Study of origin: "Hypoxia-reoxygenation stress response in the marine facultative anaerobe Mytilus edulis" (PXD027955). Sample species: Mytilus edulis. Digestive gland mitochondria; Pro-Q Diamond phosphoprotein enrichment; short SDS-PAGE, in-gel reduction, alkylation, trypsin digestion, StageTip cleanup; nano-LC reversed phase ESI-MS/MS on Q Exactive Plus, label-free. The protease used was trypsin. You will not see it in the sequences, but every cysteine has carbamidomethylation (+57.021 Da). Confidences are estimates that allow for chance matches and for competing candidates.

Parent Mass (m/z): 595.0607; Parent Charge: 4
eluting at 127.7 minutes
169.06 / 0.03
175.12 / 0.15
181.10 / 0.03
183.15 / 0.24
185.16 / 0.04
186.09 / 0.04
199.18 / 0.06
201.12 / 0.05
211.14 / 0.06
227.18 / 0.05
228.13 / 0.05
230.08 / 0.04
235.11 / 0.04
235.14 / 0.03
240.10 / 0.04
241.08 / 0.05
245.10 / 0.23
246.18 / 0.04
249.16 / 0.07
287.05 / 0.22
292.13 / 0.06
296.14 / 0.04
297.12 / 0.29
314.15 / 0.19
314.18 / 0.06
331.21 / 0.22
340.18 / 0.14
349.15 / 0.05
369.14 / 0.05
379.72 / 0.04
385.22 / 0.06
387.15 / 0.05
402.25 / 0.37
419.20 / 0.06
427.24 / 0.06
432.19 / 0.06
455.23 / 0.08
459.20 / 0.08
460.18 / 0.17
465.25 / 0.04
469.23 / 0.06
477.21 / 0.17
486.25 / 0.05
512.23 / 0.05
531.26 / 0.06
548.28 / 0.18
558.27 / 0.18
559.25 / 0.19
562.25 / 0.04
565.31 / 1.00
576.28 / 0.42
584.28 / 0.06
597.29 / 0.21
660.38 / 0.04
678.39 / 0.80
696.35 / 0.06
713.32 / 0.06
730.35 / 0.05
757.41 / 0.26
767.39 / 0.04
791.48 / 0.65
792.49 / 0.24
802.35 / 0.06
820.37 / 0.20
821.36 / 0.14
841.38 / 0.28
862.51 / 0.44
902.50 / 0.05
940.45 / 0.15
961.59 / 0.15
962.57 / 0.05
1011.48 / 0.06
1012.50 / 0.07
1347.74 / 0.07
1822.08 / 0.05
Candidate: QGQYVPM(ox)PIEEQVAIIYAGVR
Probability: 99%
Alternative assignments: none
Elemental formula: C107H169N27O32S; Share of listed intensity explained: 75%; Bond coverage: 14 of 20; Order not shown by the fragments: Q1-G2, P6-M7, P8-I9, E10-Q12, G19-V20
Ions assigned:
b2-NH3+: 169.06
y1+: 175.12
internal-PI-CO: 183.15
b2+: 186.09
internal-II-CO: 199.18
internal-PI: 211.14
internal-II: 227.18
internal-QV: 228.13
internal-YA: 235.11
internal-PM(ox): 245.10
internal-QY: 292.13
b3-H2O+: 296.14
b3-NH3+: 297.12
b3+: 314.15
y3-NH3+: 314.18
y3+: 331.21
internal-PIE: 340.18
internal-GQY: 349.15
internal-EEQ-H2O: 369.14
y4-NH3+: 385.22
internal-EEQ: 387.15
y4+: 402.25
internal-PM(ox)PI: 455.23
b4-H2O+: 459.20
b4-NH3+: 460.18
internal-PIEE: 469.23
b4+: 477.21
y5-NH3+: 548.28
b5-H2O+: 558.27
b5-NH3+: 559.25
y5+: 565.31
b5+: 576.28
internal-PIEEQ: 597.29
y6+: 678.39
internal-PM(ox)PIEE: 713.32
y7+: 791.48
b7-H2O+: 802.35
b7+: 820.37
y8+: 862.51
y9+: 961.59
b9-H2O+: 1012.50
y12+: 1347.74